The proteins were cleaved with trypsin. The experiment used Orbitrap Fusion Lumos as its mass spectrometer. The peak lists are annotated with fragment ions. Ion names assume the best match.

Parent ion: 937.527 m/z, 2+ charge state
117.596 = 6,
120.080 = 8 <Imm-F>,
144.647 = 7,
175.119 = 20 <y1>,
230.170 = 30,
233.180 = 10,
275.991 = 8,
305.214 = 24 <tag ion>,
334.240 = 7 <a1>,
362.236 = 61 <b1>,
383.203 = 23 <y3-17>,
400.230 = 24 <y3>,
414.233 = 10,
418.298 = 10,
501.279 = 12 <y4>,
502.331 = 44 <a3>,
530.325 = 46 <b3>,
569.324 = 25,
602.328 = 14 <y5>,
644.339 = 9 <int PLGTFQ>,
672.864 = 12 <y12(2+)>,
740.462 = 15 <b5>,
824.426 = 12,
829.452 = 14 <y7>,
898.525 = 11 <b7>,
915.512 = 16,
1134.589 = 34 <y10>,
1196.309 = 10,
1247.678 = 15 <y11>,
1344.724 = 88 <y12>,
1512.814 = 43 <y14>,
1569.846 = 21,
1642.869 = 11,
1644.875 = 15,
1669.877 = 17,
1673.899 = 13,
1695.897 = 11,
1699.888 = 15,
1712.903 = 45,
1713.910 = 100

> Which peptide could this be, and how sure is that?
[TMTpro]-GPAPLGTFQVTTPQR (confident)